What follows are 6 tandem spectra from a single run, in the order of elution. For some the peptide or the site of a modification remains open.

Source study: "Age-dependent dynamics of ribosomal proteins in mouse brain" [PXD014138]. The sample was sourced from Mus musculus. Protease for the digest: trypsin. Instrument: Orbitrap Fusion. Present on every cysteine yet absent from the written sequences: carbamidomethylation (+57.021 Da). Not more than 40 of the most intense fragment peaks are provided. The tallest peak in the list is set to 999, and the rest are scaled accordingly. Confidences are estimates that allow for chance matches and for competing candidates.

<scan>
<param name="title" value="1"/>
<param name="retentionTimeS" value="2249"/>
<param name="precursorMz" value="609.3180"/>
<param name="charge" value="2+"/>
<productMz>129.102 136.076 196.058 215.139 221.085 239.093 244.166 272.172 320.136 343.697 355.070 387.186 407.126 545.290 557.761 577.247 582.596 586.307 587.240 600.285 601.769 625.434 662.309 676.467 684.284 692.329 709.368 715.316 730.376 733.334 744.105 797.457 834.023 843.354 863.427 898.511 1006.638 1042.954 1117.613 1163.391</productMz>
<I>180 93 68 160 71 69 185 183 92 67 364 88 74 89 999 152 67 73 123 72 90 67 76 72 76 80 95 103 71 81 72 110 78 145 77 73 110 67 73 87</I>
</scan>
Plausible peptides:
1. [-17.0265]-QAHTGPSALQPK	0.90
Modified residues: cyclisation to pyroglutamate on the N-terminus
Cleavages seen: 4 of 11
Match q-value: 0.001
Protein's organism: Mus musculus
Labelled peaks: 129.10 (y1-H2O), 244.17 (y2), 320.14 (b3), 545.29 (y11-NH3++), 715.32 (b8-H2O), 733.33 (b8), 797.46 (y8), 898.51 (y9)

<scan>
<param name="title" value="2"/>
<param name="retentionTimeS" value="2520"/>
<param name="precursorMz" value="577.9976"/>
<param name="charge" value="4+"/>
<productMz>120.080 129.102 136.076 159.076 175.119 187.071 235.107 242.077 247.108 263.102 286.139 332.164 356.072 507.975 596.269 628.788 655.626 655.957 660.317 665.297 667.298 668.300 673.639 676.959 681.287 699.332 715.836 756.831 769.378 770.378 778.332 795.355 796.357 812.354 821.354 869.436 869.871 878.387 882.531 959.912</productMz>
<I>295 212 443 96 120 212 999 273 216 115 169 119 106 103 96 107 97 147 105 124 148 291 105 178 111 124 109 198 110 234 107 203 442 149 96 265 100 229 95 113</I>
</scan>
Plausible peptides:
1. DFQYNEEEMKADKEEM[+15.9949]TR	0.60
2. DFQYNEEEM[+15.9949]KADKEEMTR	0.30
Localization is not certain.
Protein's organism: Mus musculus
Labelled peaks, assuming the first: 120.08 (imm(F)), 136.08 (imm(Y)), 175.12 (y1), 235.11 (a2), 263.10 (b2), 681.29 (y5), 756.83 (y12++), 812.35 (y13-H2O++), 821.35 (y13++), 869.87 (y14-NH3++), 878.39 (y14++), 959.91 (y15++)

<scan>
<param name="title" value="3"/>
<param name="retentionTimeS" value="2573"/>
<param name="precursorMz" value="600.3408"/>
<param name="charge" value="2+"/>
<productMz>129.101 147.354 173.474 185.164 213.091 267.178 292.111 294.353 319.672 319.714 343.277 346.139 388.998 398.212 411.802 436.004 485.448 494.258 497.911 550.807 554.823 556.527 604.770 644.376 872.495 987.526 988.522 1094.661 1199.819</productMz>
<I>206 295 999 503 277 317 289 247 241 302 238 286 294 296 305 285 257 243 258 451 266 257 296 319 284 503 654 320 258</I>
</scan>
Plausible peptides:
1. VLDDLNKNIR	0.90
Modified residues: none
Cleavages seen: 4 of 9
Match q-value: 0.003
Protein's organism: Mus musculus
Labelled peaks: 185.16 (a2), 494.26 (y8++), 550.81 (y9++), 644.38 (y5), 872.50 (y7), 987.53 (y8)

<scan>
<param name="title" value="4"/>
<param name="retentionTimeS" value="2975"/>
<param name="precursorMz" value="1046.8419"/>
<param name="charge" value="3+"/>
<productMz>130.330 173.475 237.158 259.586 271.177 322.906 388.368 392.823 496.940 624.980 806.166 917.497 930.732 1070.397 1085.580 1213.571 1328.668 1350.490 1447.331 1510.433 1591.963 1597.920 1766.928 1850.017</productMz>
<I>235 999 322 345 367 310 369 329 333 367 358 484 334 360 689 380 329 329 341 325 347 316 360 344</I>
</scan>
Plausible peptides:
1. VEEDEVRDAAVSPDLGAGGDAPAPAPAPAHTR	0.60
Labelled peaks: 917.50 (y9), 1085.58 (y11), 1213.57 (b11), 1328.67 (y14)

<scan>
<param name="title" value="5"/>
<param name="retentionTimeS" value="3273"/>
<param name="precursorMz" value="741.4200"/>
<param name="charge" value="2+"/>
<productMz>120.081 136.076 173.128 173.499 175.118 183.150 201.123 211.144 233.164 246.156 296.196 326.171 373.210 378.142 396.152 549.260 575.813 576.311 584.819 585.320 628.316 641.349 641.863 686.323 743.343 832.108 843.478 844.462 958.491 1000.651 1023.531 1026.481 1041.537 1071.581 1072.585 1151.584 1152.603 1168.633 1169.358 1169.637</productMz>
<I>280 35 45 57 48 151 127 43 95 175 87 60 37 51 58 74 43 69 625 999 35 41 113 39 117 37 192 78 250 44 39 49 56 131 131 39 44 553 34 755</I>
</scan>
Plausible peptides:
1. ISIPLDSNLRPEK	0.99
Modified residues: none
Cleavages seen: 6 of 12
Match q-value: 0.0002
Labelled peaks: 173.13 (a2), 201.12 (b2), 296.20 (b3-H2O), 326.17 (int. PLD), 373.21 (y3), 575.81 (y10-H2O++), 576.31 (y10-NH3++), 584.82 (y10++), 843.48 (y7), 958.49 (y8), 1071.58 (y9), 1072.59 (y9 13C), 1168.63 (y10), 1169.64 (y10 13C)

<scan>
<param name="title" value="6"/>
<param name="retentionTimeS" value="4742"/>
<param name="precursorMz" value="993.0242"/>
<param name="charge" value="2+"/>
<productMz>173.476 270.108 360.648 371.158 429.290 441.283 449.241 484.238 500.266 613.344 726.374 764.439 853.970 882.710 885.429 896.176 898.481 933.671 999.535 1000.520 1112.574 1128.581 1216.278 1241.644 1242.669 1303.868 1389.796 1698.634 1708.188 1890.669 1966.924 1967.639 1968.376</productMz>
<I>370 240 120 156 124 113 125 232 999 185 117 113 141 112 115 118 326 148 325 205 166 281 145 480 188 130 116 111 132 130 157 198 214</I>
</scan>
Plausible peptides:
1. IFPGDTILETGEVIPPMR	0.90
Modified residues: none
Cleavages seen: 6 of 17
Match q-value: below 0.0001
Protein's organism: Mus musculus
Labelled peaks: 270.11 (int. PGD), 371.16 (int. PGDT), 484.24 (int. PGDTI), 500.27 (y4), 613.34 (y5), 726.37 (b7-H2O), 898.48 (y8), 999.54 (y9), 1128.58 (y10), 1241.64 (y11)